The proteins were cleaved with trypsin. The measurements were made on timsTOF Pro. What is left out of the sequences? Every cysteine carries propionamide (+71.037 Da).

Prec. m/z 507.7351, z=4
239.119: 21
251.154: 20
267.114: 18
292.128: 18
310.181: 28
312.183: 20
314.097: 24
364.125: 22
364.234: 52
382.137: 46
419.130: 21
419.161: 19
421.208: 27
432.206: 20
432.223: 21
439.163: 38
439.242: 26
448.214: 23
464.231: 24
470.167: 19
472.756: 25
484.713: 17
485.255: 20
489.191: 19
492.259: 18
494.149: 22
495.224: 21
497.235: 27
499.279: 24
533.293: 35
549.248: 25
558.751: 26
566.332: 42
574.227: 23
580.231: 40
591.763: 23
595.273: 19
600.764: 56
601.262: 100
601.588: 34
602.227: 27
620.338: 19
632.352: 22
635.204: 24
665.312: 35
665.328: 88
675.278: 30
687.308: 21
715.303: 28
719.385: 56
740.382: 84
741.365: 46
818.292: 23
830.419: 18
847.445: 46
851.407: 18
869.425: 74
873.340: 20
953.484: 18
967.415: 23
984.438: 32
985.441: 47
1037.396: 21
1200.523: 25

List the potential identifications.
* IIHEDGYSEDECKQYK (0.99)

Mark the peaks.
y_2 at 310.181, y_4 at 566.332, y_5 at 740.382, y_6 at 869.425, y_7 at 984.438, y_9 at 1200.523, y_9^2+ at 600.764, b_3 at 364.234, b_6 at 665.328, y_3-17 at 421.208, y_6-18 at 851.407, y_7-17 at 967.415, y_9-18^2+ at 591.763, internal-HED-18 at 364.125, internal-HED at 382.137, internal-IHED at 495.224